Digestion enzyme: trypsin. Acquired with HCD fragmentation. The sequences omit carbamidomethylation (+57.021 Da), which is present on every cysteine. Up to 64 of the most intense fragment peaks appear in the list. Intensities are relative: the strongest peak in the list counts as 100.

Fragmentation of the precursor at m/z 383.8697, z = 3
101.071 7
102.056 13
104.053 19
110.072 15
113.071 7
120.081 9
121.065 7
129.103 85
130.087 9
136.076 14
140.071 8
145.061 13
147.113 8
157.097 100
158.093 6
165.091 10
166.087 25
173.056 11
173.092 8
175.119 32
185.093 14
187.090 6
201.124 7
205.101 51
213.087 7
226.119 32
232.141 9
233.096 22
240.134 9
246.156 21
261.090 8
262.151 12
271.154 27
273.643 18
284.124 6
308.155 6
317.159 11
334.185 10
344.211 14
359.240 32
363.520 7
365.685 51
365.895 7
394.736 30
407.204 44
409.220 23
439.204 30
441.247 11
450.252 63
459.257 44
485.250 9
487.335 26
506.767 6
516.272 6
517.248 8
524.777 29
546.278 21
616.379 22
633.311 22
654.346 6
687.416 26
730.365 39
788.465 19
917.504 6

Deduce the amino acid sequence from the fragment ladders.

The precursor is at m/z 383.8697, its charge is 3+, and its neutral mass is 1148.587 Da.

y ions, from the C-terminus, starting at water plus a proton (19.018):
y1 175.119: +156.101 = R
y2 246.156: +71.037 = A
y3 359.240: +113.084 = L/I
y4 487.335: +128.095 = K
y5 616.379: +129.044 = E
y6 687.416: +71.037 = A
y7 788.465: +101.049 = T
y8 917.504: +129.039 = E
Interval from the last y ion to the full peptide (MH+): 232.09 = a gap, perhaps M + T

What the steps support is [gap 232.09]ETAEKLAR; they leave the rest open. Leu and Ile weigh the same, so both are written L.

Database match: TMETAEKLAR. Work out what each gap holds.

The gap of 232.09 is TM, calculated 232.088.
Peptide mass: 1148.586 Da (calculated).

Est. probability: 0.99
What each peak is: E immonium 102.056, M immonium 104.053, y1-NH3 158.093, y1 175.119, a2 205.101, b2 233.096, y2 246.156, y6++ 344.211, y3 359.240, y7++ 394.736, y8-H2O++ 450.252, y8++ 459.257, y4 487.335, y9++ 524.777, y5 616.379, y6 687.416, y7 788.465, y8 917.504